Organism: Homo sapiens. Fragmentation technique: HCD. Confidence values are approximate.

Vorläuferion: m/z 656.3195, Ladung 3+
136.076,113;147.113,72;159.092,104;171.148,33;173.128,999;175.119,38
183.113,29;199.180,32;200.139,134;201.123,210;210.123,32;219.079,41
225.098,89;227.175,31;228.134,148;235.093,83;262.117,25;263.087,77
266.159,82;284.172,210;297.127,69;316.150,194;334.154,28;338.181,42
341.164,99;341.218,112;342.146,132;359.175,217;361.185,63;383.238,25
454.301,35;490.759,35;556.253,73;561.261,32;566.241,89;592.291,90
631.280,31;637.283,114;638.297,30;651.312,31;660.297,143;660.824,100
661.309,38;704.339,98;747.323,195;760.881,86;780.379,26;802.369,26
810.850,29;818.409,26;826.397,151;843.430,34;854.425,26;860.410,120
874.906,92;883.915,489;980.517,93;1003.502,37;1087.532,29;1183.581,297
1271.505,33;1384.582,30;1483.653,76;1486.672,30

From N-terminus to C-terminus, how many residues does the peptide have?
Its length is 17 residues.

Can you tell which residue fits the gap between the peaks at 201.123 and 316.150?
Difference 115.027, in line with aspartate (D) (residue mass 115.027).

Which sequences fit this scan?
SLDMLSHPQDSMELVHK (near certain, 99%)

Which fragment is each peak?
147.113 = y1 | 173.128 = a2 | 183.113 = b2-18 | 201.123 = b2 | 219.079 = int. SM | 225.098 = int. SH | 266.159 = y2-18 | 284.172 = y2 | 316.150 = b3 | 338.181 = int. LSH | 383.238 = y3 | 592.291 = y10^2+ | 660.824 = y11^2+ | 704.339 = y12^2+ | 760.881 = y13^2+ | 826.397 = y14^2+ | 843.430 = y7 | 874.906 = y15-18^2+ | 883.915 = y15^2+ | 1183.581 = y10

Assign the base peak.
Ion: a2. m/z: 173.128. Corresponds to the first 2 residues (SL), charge 1+, minus CO.

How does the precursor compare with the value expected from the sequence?
Calculation gives m/z 656.3169, hence an error of +4.0 ppm.

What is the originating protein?
Cytoplasmic dynein 1 intermediate chain 2 (DYNC1I2, Q13409), residues 411 to 427.